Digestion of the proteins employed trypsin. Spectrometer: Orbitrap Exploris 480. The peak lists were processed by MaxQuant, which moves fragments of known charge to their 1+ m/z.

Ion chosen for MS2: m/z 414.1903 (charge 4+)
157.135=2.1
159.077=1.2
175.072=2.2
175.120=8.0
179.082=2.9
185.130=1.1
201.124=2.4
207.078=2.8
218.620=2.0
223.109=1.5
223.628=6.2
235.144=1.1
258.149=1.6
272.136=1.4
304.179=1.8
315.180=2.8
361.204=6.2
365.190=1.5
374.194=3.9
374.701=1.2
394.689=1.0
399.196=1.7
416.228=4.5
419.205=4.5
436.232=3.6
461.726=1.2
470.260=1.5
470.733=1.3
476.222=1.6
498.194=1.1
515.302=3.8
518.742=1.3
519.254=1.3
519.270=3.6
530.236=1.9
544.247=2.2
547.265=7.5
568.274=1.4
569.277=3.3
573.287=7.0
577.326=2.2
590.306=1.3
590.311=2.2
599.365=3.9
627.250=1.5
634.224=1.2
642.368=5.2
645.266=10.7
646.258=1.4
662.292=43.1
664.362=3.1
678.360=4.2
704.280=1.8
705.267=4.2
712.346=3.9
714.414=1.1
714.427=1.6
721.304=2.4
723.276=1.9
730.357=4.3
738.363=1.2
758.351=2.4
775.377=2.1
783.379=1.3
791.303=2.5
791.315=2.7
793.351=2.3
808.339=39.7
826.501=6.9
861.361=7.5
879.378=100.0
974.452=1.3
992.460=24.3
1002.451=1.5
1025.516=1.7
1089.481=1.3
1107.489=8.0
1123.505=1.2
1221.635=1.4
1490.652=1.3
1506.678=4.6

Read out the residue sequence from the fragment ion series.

The precursor at m/z 414.1903, charge 4+, has a neutral mass of 1652.732 Da.

The y ions, taken from the C-terminus, build up from water plus a proton (19.018):
y1 175.120: +156.102 = R
y ion 721.304: +546.184 = a gap of unknown composition
y ion 808.339: +87.035 = S
y ion 879.378: +71.039 = A
y ion 992.460: +113.082 = L/I
y ion 1107.489: +115.029 = D
y ion 1506.678: +399.189 = a gap of unknown composition
Between the last y ion and the whole peptide (MH+): 147.06 = F

b fragments, read from the N-terminus, starting with one proton (1.007):
b2 304.179: +303.172 = a gap consistent with F + R
b3 419.205: +115.026 = D
b4 547.265: +128.060 = Q
b5 662.292: +115.027 = D
b6 775.377: +113.085 = L/I

Between the cleavages of b 304.179 and y 1506.678, by the precursor mass: 156.11 = R

The steps fix FRDQDLAS{546.184}R, where a mass stands for residues that they leave open. L stands for leucine or isoleucine, which have the same mass.

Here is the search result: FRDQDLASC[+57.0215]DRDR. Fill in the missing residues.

546.184 = C[+57.0215]DRD (calculated 546.186)
The whole peptide comes to 1652.733 Da, against 1652.732 measured.

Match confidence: 99%
Annotated peaks: [(157.135, "internal-LA-CO"), (159.077, "internal-AS"), (175.120, "y1"), (185.130, "internal-LA"), (223.628, "y3++"), (272.136, "y2-H2O"), (304.179, "b2"), (419.205, "b3"), (519.270, "a4"), (530.236, "b4-NH3"), (544.247, "y4-NH3"), (547.265, "b4"), (645.266, "b5-NH3"), (662.292, "b5"), (704.280, "y5-NH3"), (721.304, "y5"), (758.351, "b6-NH3"), (775.377, "b6"), (791.315, "y6-NH3"), (808.339, "y6"), (861.361, "y7-H2O"), (879.378, "y7"), (974.452, "y8-H2O"), (992.460, "y8"), (1089.481, "y9-H2O"), (1107.489, "y9"), (1506.678, "y12")]